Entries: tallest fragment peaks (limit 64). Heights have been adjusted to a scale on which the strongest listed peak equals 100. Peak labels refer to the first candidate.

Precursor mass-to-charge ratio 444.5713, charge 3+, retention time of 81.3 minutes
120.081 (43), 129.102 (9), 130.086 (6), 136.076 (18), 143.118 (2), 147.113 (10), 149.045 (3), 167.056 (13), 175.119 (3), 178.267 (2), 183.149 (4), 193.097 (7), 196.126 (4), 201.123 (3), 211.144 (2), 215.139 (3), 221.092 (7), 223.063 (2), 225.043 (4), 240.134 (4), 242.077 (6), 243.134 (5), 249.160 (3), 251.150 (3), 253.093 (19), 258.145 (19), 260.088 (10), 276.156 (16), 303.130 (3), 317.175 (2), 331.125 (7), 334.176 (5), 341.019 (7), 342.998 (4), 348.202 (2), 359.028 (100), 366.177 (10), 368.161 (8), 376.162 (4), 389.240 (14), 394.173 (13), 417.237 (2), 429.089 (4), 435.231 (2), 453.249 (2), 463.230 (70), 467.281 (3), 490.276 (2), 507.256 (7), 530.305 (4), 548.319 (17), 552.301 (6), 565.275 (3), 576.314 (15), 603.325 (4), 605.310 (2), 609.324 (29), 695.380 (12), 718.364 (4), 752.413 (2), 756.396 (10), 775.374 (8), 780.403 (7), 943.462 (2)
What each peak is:
y1 147.11
y2 276.16
y3 389.24
y4 552.30
y5 609.32
y6 756.40
b2 211.14
b3 348.20
b4 463.23
b5 576.31
b7 780.40
b8 943.46
y1-H2O 129.10
y1-NH3 130.09
y2-H2O 258.15
a2 183.15
a5 548.32
a7 752.41
internal GY-CO 193.10
internal IE-CO 215.14
internal GY 221.09
internal IE 243.13
internal LH 251.15
internal HD 253.09
internal GYI 334.18
internal LHD 366.18
internal FGY 368.16
imm F 120.08
imm Y 136.08
Best candidate: PLHDLFGYIEK (prob. 99%)
Modifications: none
Molecular formula: C64H94N14O17
Theoretical neutral mass: 1330.6921 Da
Mass error: -0.1 ppm
Backbone bonds with an ion: 9 of 10
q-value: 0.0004
Source protein: Peptidase M20 dimerisation domain-containing protein (g.19007, A0A1B6EJU9)
Residues: 6-16

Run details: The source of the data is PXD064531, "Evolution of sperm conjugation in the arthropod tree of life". Recorded for this sample: organism: Cuerna striata; material: spermatostyles (pooled from several males); extract: SDS-PAGE gel slice, in-gel tryptic digest; fraction: gel slice 2. Digest: trypsin. For these measurements the instrument was Orbitrap Fusion Lumos.